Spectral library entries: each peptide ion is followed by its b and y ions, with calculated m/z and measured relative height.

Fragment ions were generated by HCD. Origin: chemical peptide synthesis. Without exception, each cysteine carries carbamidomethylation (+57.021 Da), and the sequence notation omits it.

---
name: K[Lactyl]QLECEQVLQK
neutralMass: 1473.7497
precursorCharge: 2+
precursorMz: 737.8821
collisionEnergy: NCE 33
Mz: [147.113,275.171,329.182,388.255,442.266,487.324,571.309,615.382,731.339,744.425]
abundance: [30,23,100,44,34,19,7,10,23,10]
label: ["y1","y2","b2","y3","b3","y4","b4","y5","b5","y6"]

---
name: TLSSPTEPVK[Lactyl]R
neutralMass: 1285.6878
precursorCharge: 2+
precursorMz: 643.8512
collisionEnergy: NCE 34
Mz: [175.119,215.139,302.171,375.235,389.203,401.227,449.753,474.303,493.269,571.356,700.399,801.446,898.499,985.531,1072.563]
abundance: [10,44,8,3,1,1,36,1,3,60,16,21,96,28,100]
label: ["y1","b2","b3","y2","b4","y6^2","y7^2","y3","y8^2","y4","y5","y6","y7","y8","y9"]

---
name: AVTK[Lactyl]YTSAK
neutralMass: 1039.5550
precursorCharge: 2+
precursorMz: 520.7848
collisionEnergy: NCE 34
Mz: [147.113,171.113,218.150,272.160,305.182,385.208,406.230,435.732,472.277,485.266,569.293,736.388,769.409,870.457,969.525]
abundance: [8,30,6,3,16,4,22,24,1,2,56,1,29,100,3]
label: ["y1","b2","y2","b3","y3","y6^2","y4","y7^2","b4","y8^2","y5","b6","y6","y7","y8"]

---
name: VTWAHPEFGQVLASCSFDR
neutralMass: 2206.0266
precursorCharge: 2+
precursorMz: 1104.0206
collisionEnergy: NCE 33
Mz: [175.119,201.123,290.146,387.203,437.214,458.240,524.246,595.299,684.277,771.309,806.875,821.394,842.346,875.404,955.430,968.462,1054.486,1054.499,1153.542,1182.557,1239.579,1386.647,1515.690,1612.742,1749.801]
abundance: [45,7,5,23,4,17,5,33,6,11,4,6,14,5,19,3,10,10,6,4,16,19,8,100,5]
label: ["y1","b2","y2","b3","y3","b4","y4","b5","y5","y6","y14^2","b7","y7","y15^2","y8","b8","y18^2","y9","b10","y10","y11","y12","y13","y14","y15"]

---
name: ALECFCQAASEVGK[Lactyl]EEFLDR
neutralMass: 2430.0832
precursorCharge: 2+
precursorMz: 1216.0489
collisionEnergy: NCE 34
Mz: [175.119,185.128,290.146,314.171,403.230,550.298,679.341,808.384,1008.500,1065.521,1164.589,1293.632,1380.664,1451.701,1522.738,1650.797]
abundance: [100,55,15,24,14,35,35,27,20,77,58,34,84,88,68,12]
label: ["y1","b2","y2","b3","y3","y4","y5","y6","y7","y8","y9","y10","y11","y12","y13","y14"]

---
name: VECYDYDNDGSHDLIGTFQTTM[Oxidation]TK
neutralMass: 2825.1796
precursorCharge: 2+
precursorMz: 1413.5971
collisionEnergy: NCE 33
Mz: [147.113,229.118,395.196,496.244,1030.487,1371.682]
abundance: [8,12,17,20,20,100]
label: ["y1","b2","y3","y4","y9","y12"]

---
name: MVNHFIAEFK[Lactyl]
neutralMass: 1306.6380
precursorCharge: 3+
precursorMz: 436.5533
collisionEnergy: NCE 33
Mz: [110.071,231.116,482.218,482.250,495.245,539.272,566.282,588.806,629.286,679.366,826.435,963.493]
abundance: [100,8,11,31,17,12,71,6,10,48,51,11]
label: ["y1^2","b2","b4","y7^2","y3","y8^2","y4","y9^2","b5","y5","y6","y7"]